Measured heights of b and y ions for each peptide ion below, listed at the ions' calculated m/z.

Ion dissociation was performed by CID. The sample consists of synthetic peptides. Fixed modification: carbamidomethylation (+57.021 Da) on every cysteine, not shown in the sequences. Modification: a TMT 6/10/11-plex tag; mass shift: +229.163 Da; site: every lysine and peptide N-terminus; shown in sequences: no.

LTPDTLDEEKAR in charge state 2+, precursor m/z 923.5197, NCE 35
- 343.254/260 (b_1+)
- 444.302/370 (b_2+)
- 595.833/150 (y_8++)
- 603.414/210 (y_3+)
- 653.346/20 (y_9++)
- 656.382/759 (b_4+)
- 701.872/150 (y_10++)
- 732.457/240 (y_4+)
- 752.396/150 (y_11++)
- 757.429/60 (b_5+)
- 800.945/120 (b_10++)
- 836.464/180 (b_11++)
- 861.499/999 (y_5+)
- 870.513/70 (b_6+)
- 976.526/120 (y_6+)
- 985.540/749 (b_7+)
- 1089.610/70 (y_7+)
- 1114.583/120 (b_8+)
- 1190.658/929 (y_8+)
- 1243.625/120 (b_9+)
- 1305.685/70 (y_9+)
- 1402.738/719 (y_10+)
- 1503.785/270 (y_11+)
- 1600.883/20 (b_10+)
- 1671.921/100 (b_11+)

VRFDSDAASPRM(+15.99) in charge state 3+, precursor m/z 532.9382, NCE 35
- 374.221/849 (b_4++)
- 417.737/50 (b_5++)
- 475.251/999 (b_6++)
- 506.239/200 (y_4+)
- 510.769/100 (b_7++)
- 546.288/50 (b_8++)
- 577.276/50 (y_5+)
- 589.804/100 (b_9++)
- 648.313/250 (y_6+)
- 850.372/150 (y_8+)

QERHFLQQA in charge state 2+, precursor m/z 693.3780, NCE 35
- 218.114/10 (y_2+)
- 346.172/20 (y_3+)
- 358.229/60 (b_1+)
- 390.719/20 (b_4++)
- 450.246/50 (y_7++)
- 459.256/60 (y_4+)
- 464.254/90 (b_5++)
- 487.271/160 (b_2+)
- 514.767/20 (y_8++)
- 520.796/230 (b_6++)
- 584.825/819 (b_7++)
- 606.325/60 (y_5+)
- 643.372/200 (b_3+)
- 648.854/999 (b_8++)
- 743.383/110 (y_6+)
- 780.431/80 (b_4+)
- 899.485/170 (y_7+)
- 927.500/90 (b_5+)
- 1028.527/90 (y_8+)
- 1040.584/150 (b_6+)
- 1168.642/60 (b_7+)

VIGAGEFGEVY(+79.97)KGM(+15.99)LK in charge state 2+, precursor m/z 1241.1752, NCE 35
- 376.276/330 (y_1+)
- 442.323/400 (b_2+)
- 489.360/260 (y_2+)
- 499.344/300 (b_3+)
- 570.381/460 (b_4+)
- 627.403/330 (b_5+)
- 636.395/90 (y_3+)
- 693.417/280 (y_4+)
- 756.445/999 (b_6+)
- 761.411/40 (y_8++)
- 863.456/120 (y_10++)
- 894.971/30 (b_12++)
- 903.514/879 (b_7+)
- 923.481/130 (b_13++)
- 927.977/80 (y_11++)
- 956.488/130 (y_12++)
- 960.535/360 (b_8+)
- 992.007/90 (y_13++)
- 996.999/210 (b_14++)
- 1020.518/819 (y_14++)
- 1050.675/320 (y_5+)
- 1053.541/300 (b_15++)
- 1077.060/659 (y_15++)
- 1089.578/989 (b_9+)
- 1188.646/899 (b_10+)
- 1293.704/380 (y_6+)
- 1392.773/270 (y_7+)
- 1431.676/220 (b_11+)
- 1521.815/20 (y_8+)
- 1578.837/340 (y_9+)
- 1725.905/460 (y_10+)
- 1788.934/340 (b_12+)
- 1845.955/140 (b_13+)
- 1854.948/30 (y_11+)
- 1911.969/240 (y_12+)
- 1983.006/90 (y_13+)
- 1992.991/80 (b_14+)

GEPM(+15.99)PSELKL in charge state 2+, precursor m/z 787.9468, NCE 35
- 287.192/80 (b_1+)
- 416.234/999 (b_2+)
- 458.289/20 (y_6++)
- 489.360/150 (y_2+)
- 513.287/50 (b_3+)
- 580.333/50 (y_8++)
- 602.444/290 (y_3+)
- 660.322/140 (b_4+)
- 722.400/440 (b_9++)
- 731.486/190 (y_4+)
- 757.375/370 (b_5+)
- 818.518/30 (y_5+)
- 844.407/30 (b_6+)
- 915.571/440 (y_6+)
- 973.450/110 (b_7+)
- 1062.607/10 (y_7+)
- 1086.534/50 (b_8+)
- 1159.659/569 (y_8+)
- 1288.702/20 (y_9+)

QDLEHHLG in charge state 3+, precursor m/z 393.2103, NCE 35
- 189.123/100 (y_2+)
- 232.124/120 (y_4++)
- 296.646/30 (y_5++)
- 326.182/90 (y_3+)
- 353.188/519 (y_6++)
- 358.229/100 (b_1+)
- 410.701/10 (y_7++)
- 426.724/80 (b_5++)
- 463.241/280 (y_4+)
- 473.256/999 (b_2+)
- 495.254/719 (b_6++)
- 551.796/10 (b_7++)
- 586.340/180 (b_3+)
- 592.284/180 (y_5+)
- 715.382/70 (b_4+)
- 852.441/130 (b_5+)

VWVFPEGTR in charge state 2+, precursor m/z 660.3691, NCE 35
- 231.619/20 (y_4++)
- 329.239/420 (b_1+)
- 333.188/410 (y_3+)
- 462.231/10 (y_4+)
- 515.318/250 (b_2+)
- 559.283/190 (y_5+)
- 614.386/400 (b_3+)
- 706.352/260 (y_6+)
- 761.455/549 (b_4+)
- 805.420/240 (y_7+)
- 858.508/20 (b_5+)
- 987.550/569 (b_6+)
- 991.500/999 (y_8+)
- 1044.572/50 (b_7+)
- 1145.619/80 (b_8+)

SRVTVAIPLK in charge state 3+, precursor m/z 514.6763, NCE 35
- 237.155/20 (b_2++)
- 386.748/100 (b_5++)
- 422.266/939 (b_6++)
- 478.808/999 (b_7++)
- 489.360/260 (y_2+)
- 527.335/120 (b_8++)
- 586.413/969 (y_3+)
- 699.497/50 (y_4+)
- 770.534/20 (y_5+)
- 772.488/30 (b_5+)
- 843.525/270 (b_6+)
- 956.609/230 (b_7+)